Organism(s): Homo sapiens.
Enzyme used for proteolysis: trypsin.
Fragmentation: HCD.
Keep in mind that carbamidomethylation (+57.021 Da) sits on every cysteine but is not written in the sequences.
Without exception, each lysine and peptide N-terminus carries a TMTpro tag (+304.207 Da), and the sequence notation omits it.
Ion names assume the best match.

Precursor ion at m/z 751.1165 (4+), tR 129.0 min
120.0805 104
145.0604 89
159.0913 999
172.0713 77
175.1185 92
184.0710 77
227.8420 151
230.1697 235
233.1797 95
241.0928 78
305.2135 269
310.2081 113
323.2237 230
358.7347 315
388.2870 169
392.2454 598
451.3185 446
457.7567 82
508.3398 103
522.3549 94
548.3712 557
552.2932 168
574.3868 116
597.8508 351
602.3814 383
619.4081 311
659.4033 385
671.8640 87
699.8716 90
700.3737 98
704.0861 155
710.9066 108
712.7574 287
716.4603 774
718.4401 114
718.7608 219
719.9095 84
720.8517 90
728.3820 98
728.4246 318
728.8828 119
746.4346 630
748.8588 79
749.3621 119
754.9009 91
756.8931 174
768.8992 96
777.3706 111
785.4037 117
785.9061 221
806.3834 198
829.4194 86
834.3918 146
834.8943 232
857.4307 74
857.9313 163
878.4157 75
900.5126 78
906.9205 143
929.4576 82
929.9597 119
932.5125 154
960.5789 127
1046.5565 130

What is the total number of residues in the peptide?
It contains 27 residues.

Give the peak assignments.
y1+ at 451.3185, y2+ at 548.3712, y13++ at 748.8588, y14++ at 777.3706, y16++ at 834.3918, b1+ at 392.2454, b3+ at 602.3814, b4+ at 659.4033, b5+ at 746.4346, b6+ at 932.5125, b7+ at 1046.5565, y6-H3PO4+ at 900.5126, y13-H3PO4++ at 699.8716, y14-H3PO4++ at 728.3820, y15-H3PO4++ at 756.8931, y16-H3PO4++ at 785.4037, y18-H3PO4++ at 857.4307, y20-H3PO4++ at 929.4576, b5-H2O+ at 728.4246, a3+ at 574.3868, a5+ at 718.4401, internal GS at 145.0604, internal NG at 172.0713, imm(W) at 159.0913, whole tag at 305.2135, y13-H3PO4++ 13C at 700.3737, y14-H3PO4++ 13C at 728.8828, y13++ 13C at 749.3621, y16-H3PO4++ 13C at 785.9061, y16++ 13C at 834.8943, y20-H3PO4++ 13C at 929.9597

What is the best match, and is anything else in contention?
1) SPLGSWNGSGSGGGGGGGGGRPEGS[+79.9663]PK, probability 99%